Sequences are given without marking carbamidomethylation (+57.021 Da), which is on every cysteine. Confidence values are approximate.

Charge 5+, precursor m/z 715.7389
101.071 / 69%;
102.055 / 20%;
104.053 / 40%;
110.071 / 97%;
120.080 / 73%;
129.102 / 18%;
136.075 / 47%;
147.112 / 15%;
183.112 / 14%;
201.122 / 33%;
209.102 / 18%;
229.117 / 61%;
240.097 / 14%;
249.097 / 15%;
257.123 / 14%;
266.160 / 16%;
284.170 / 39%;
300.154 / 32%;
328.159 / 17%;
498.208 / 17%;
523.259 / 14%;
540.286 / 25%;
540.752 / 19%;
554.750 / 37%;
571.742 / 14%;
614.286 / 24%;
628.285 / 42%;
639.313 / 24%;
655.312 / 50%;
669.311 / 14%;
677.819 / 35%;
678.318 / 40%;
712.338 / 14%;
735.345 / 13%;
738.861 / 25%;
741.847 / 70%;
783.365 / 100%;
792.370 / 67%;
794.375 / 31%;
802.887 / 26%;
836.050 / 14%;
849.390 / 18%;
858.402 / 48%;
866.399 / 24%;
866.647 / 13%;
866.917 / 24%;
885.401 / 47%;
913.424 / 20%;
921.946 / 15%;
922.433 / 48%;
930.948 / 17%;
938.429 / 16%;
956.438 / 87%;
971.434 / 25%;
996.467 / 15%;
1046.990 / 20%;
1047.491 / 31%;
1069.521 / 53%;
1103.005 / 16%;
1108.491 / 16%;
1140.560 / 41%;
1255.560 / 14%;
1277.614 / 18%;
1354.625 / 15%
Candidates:
  IDAFQHMQHFVQTMQQQAQHAIATEDQQHK (0.99)
Intensity explained: 87%; Order not fixed by the main ion series: I1-D2, F4-H6, M7-Q8, A18-Q19, T24-E25
Peak identities: 101.071 [immonium Q], 102.055 [immonium E], 104.053 [immonium M], 110.071 [immonium H], 120.080 [immonium F], 129.102 [y1-H2O], 147.112 [y1], 201.122 [a2], 209.102 [int(HA)], 229.117 [b2], 257.123 [int(QQ)], 266.160 [y2-H2O], 284.170 [y2], 300.154 [b3], 328.159 [y5(2+)], 523.259 [y4-NH3], 540.286 [y4], 554.750 [b9(2+)], 628.285 [b10(2+)], 639.313 [y11(2+)], 655.312 [y5], 669.311 [b11-NH3(2+)], 677.819 [b11(2+)], 678.318 [b11(2+)+i], 712.338 [b6], 738.861 [y13(2+)], 741.847 [b12(2+)], 783.365 [b13-H2O(2+)], 792.370 [b13(2+)], 794.375 [y14-NH3(2+)], 802.887 [y14(2+)], 836.050 [b21(3+)], 858.402 [y15-NH3(2+)], 866.917 [y15(2+)], 885.401 [y7], 921.946 [y16-H2O(2+)], 922.433 [y16-NH3(2+)], 930.948 [y16(2+)], 938.429 [y8-H2O], 956.438 [y8], 971.434 [b8], 996.467 [y17(2+)], 1046.990 [y18(2+)], 1047.491 [y18(2+)+i], 1069.521 [y9], 1108.491 [b9], 1140.560 [y10], 1255.560 [b10], 1277.614 [y11], 1354.625 [b11]

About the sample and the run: The sample was sourced from Homo sapiens. Sample details: strain: HEK293; material: cells; method: SILAC labelling; fraction: 08. Digest: trypsin. Fragmentation used: HCD.